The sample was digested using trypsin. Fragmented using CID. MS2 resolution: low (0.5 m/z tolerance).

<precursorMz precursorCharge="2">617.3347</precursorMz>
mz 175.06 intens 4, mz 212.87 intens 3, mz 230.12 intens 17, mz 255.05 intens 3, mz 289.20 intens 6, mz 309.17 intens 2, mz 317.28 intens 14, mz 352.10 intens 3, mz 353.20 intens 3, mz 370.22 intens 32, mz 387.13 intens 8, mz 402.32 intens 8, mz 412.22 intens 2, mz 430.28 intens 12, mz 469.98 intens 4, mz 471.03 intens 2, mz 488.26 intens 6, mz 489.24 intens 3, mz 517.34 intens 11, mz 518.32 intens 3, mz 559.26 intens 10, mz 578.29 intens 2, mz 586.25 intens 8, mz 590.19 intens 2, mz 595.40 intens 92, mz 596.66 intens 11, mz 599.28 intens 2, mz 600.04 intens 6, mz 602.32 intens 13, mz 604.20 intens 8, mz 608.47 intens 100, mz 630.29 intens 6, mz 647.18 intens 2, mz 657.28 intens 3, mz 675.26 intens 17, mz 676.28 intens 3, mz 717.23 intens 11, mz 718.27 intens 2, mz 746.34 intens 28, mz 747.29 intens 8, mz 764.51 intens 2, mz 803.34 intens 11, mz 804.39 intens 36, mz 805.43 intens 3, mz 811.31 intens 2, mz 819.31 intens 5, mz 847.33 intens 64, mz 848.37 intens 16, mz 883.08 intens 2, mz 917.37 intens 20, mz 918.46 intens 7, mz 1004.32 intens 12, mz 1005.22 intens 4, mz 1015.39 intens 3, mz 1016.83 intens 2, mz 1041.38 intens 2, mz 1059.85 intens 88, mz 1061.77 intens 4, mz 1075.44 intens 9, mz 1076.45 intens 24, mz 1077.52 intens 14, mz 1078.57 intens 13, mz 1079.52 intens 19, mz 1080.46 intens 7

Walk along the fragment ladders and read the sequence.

A precursor at m/z 617.3347 with charge 2+ means a neutral mass of 1232.655 Da.

y series, C-terminal residue first, counted from water plus a proton (19.018):
y1 175.06: +156.04 = R
y3 387.13: +212.07 = possibly D + P, or L/I + V (order not shown)
y4 488.26: +101.13 = T
y5 559.26: +71.00 = A
y6 630.29: +71.03 = A
y7 717.23: +86.94 = S
y8 804.39: +87.16 = S
y9 917.37: +112.98 = L/I
Going from the last y ion to the whole peptide (MH+): 316.29 = S with the terminal +229.16

b fragments, read from the N-terminus, starting with one proton (1.007):
b1 317.28: +316.27 = S with the terminal +229.16
b2 430.28: +113.00 = L/I
b3 517.34: +87.06 = S
b4 604.20: +86.86 = S
b5 675.26: +71.06 = A
b6 746.34: +71.08 = A
b7 847.33: +100.99 = T
Last b ion to MH+ minus water: 368.32 = a stretch of undetermined residues

The steps fix (+229.16)-SLSSAAT[gap 212.07]R, where a mass stands for residues that they leave open. Mass does not tell L from I, so L stands for either.

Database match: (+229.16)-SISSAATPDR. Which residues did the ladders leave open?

PD accounts for the 212.07 gap (calc. 212.080).
The whole peptide comes to 1232.656 Da, against 1232.655 measured.

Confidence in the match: 99%
Peak labels:
175.06: y1+
289.20: a1+
317.28: b1+
370.22: y3-NH3+
387.13: y3+
402.32: a2+
412.22: b2-H2O+
430.28: b2+
488.26: y4+
517.34: b3+
518.32: b3+ M+1
559.26: y5+
586.25: b4-H2O+
604.20: b4+
608.47: p-H2O++
630.29: y6+
657.28: b5-H2O+
675.26: b5+
676.28: b5+ M+1
717.23: y7+
718.27: y7+ M+1
746.34: b6+
747.29: b6+ M+1
804.39: y8+
805.43: y8+ M+1
847.33: b7+
848.37: b7+ M+1
917.37: y9+
918.46: y9+ M+1
1041.38: b9-H2O+